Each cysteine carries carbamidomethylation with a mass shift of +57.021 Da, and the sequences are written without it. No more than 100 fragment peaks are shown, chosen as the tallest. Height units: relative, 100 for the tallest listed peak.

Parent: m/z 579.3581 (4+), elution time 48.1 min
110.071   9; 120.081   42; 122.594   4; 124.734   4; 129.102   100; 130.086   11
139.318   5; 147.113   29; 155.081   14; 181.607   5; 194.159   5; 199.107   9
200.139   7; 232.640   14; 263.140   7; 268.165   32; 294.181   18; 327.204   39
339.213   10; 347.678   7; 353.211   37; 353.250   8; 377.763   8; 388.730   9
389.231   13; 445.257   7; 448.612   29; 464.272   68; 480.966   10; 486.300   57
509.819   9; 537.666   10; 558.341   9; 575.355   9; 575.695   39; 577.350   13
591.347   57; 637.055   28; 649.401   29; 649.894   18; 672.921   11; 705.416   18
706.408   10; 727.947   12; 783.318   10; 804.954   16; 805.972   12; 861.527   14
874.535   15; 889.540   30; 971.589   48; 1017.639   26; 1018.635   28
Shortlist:
* RGLHLQALKPTKPGLLPSLFK - firm
Chemical formula: C109H184N30O25
Monoisotopic mass: 2313.4049 Da
Explained intensity: 74%
Taxon: Homo sapiens
Neutral mass: 2313.403 Da
Residues whose order the peaks leave open: R1-H4, P10-K12, G14-L15, P17-L19
Annotation: {"y1": 147.113, "y2": 294.181, "y5": 591.347, "y8": 874.535, "y9": 971.589, "y9 2+": 486.300, "y12 2+": 649.401, "b4": 464.272, "b4 2+": 232.640, "b5": 577.350, "b6": 705.416, "b6 2+": 353.211, "b7 2+": 388.730, "b8": 889.540, "b9": 1017.639, "b12 3+": 448.612, "b13 3+": 480.966, "b15 3+": 537.666, "b16 3+": 575.355, "y1-H2O": 129.102, "y1-NH3": 130.086, "int. PG": 155.081, "int. PT": 199.107, "int. PGL": 268.165, "int. KPT": 327.204, "H immonium": 110.071, "F immonium": 120.081, "b9 13C": 1018.635}

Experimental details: Taxonomy: Homo sapiens. Digestion: trypsin. The spectra were recorded with HCD fragmentation.